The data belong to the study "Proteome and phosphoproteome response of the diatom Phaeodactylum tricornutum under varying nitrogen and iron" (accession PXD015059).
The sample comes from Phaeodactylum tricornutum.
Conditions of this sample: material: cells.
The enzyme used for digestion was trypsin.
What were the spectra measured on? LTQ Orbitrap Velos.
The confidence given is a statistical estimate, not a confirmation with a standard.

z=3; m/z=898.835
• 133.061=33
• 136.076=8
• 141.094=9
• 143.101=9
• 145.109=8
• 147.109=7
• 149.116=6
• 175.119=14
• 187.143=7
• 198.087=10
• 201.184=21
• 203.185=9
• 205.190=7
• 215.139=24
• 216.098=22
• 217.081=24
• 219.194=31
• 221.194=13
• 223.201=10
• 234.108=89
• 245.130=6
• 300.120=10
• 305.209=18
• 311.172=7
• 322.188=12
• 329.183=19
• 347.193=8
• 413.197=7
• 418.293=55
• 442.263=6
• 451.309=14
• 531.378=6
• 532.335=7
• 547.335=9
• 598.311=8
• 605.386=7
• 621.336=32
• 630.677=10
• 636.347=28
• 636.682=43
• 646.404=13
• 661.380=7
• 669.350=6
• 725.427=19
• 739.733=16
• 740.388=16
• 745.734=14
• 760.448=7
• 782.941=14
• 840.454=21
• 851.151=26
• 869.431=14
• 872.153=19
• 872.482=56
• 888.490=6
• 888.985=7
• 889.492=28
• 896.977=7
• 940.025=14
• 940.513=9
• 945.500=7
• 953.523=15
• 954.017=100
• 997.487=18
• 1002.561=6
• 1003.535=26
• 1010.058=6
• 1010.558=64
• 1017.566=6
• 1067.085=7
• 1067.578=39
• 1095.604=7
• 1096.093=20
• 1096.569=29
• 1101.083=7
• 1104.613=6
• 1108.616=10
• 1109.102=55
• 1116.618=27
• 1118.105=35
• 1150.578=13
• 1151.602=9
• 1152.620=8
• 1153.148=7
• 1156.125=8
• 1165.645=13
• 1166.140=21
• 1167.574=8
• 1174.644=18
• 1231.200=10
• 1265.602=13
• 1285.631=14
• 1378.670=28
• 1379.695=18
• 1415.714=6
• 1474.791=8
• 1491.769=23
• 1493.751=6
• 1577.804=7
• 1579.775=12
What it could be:
#1 (itraq8)-LENLDQK(itraq8)DDNLINTLITN (confidence 0.99)
PTMs: an iTRAQ 8-plex tag on the N-terminus and an iTRAQ 8-plex tag on K7
Chemical formula: C102[13C]14H196N30[15N]2O40
Theoretical neutral mass: 2693.4697 Da
Source protein: Large ribosomal subunit protein uL29c (rpl29, A0T0I7)
Precursor neutral mass: 2693.483 Da
Order not shown by the fragments: L4-D5, Q6-K7, N10-L11
Identified fragments: 133.061: y_1, 187.143: TL-CO internal, 215.139: TL internal, 216.098: y_2-H2O, 217.081: y_2-NH3, 234.108: y_2, 305.209: tag ion, 329.183: y_3-H2O, 347.193: y_3, 418.293: b_1, 442.263: y_4-H2O, 547.335: b_2, 661.380: b_3, 725.427: b_7++, 782.941: b_8++, 840.454: b_9++, 889.492: b_5, 945.500: b_11-NH3++, 954.017: b_11++, 1010.558: b_12++, 1067.578: b_13++, 1109.102: b_14-H2O++, 1118.105: b_14++, 1165.645: b_15-H2O++, 1166.140: b_15-NH3++, 1174.644: b_15++, 1231.200: b_16++